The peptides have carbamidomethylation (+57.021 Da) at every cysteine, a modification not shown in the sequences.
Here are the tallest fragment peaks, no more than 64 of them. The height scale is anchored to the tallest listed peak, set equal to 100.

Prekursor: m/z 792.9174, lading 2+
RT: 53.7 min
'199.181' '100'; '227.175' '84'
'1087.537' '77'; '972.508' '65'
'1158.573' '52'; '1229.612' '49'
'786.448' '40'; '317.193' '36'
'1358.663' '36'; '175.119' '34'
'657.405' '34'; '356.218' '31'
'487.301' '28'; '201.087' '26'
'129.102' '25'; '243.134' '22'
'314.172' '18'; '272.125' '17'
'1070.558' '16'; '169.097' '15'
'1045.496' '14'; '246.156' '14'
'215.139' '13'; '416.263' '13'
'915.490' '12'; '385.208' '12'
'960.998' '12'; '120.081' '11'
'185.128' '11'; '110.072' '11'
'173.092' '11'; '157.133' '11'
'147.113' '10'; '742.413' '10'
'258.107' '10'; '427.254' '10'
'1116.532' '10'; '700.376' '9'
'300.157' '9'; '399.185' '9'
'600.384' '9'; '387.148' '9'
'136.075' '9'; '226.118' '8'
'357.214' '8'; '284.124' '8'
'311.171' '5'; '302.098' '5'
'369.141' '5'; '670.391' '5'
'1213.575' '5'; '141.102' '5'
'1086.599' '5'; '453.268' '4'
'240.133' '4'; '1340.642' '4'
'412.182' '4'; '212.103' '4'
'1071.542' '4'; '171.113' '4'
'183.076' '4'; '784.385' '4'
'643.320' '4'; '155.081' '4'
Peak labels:
| m/z | ion |
|---|---|
| 175.12 | y1 |
| 246.16 | y2 |
| 317.19 | y3 |
| 416.26 | y4 |
| 487.30 | y5 |
| 600.38 | y6 |
| 657.41 | y7 |
| 786.45 | y8 |
| 915.49 | y9 |
| 972.51 | y10 |
| 1087.54 | y11 |
| 1158.57 | y12 |
| 1229.61 | y13 |
| 1358.66 | y14 |
| 227.18 | b2 |
| 356.22 | b3 |
| 427.25 | b4 |
| 1340.64 | y14-H2O |
| 199.18 | a2 |
| 157.13 | internal-LA-CO |
| 171.11 | internal-GL |
| 173.09 | internal-EA-CO |
| 183.08 | internal-EA-H2O |
| 185.13 | internal-LA |
| 201.09 | internal-EA |
| 215.14 | internal-LE-CO |
| 243.13 | internal-LE |
| 258.11 | internal-AAD |
| 272.13 | internal-EAA |
| 300.16 | internal-EGL |
| 302.10 | internal-DGE |
| 314.17 | internal-LEA |
| 385.21 | internal-LEAA |
| 387.15 | internal-EAAD |
Top hit: LLEAADGEEGLAVAAR (confidence 99%)
Modifications: none
Bonds covered: 14 of 15
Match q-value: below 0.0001
Species: Myxococcus xanthus
Neutral mass: 1583.820 Da
Order not shown by the fragments: none

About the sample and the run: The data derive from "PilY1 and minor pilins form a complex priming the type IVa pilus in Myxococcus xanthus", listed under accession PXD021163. Species sampled: Myxococcus xanthus DK 1622. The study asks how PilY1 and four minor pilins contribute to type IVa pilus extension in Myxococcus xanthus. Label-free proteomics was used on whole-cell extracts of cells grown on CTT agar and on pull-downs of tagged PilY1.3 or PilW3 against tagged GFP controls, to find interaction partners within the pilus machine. Proteins were subjected to digestion with trypsin. Tandem mass spectra were obtained on Q Exactive.